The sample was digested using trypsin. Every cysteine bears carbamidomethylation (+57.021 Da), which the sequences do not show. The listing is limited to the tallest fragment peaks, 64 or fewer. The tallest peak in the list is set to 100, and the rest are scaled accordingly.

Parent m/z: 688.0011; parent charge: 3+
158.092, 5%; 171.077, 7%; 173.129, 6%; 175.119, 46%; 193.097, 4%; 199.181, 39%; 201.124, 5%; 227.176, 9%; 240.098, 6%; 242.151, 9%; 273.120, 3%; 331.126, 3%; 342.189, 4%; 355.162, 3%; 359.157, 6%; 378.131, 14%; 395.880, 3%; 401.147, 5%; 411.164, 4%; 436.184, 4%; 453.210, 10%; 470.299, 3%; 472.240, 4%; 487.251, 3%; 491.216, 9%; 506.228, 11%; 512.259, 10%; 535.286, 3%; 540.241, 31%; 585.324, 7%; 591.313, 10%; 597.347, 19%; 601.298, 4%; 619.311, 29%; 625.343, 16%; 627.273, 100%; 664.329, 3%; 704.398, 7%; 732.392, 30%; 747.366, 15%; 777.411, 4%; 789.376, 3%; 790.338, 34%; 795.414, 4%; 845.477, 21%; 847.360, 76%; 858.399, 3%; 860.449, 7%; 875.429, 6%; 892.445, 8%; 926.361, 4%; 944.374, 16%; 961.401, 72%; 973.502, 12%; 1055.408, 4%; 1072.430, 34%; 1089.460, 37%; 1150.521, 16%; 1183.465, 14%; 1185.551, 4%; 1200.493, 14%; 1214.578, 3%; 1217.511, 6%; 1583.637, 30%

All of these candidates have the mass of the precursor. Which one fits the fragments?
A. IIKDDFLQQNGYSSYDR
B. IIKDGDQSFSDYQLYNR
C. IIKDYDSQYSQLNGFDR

A. The number of matched b and y ions is 14 for A, 3 for B and 3 for C.

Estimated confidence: 99%
Identified fragments: y5 627.27, y7 847.36, y8 961.40, y1 175.12, a2 199.18, y9 1089.46, y6 790.34, y9-NH3 1072.43, y4 540.24, b6 732.39, b7 845.48, y8-NH3 944.37, internal DDF 378.13, y10-NH3 1200.49, internal KDDF 506.23, y3 453.21, b2 227.18, internal DDFL 491.22, internal LQ 242.15, b5 585.32, a6 704.40, internal KDD 359.16, y10 1217.51, y1-NH3 158.09, internal IKDD 472.24, y3-NH3 436.18, b4 470.30, y2-NH3 273.12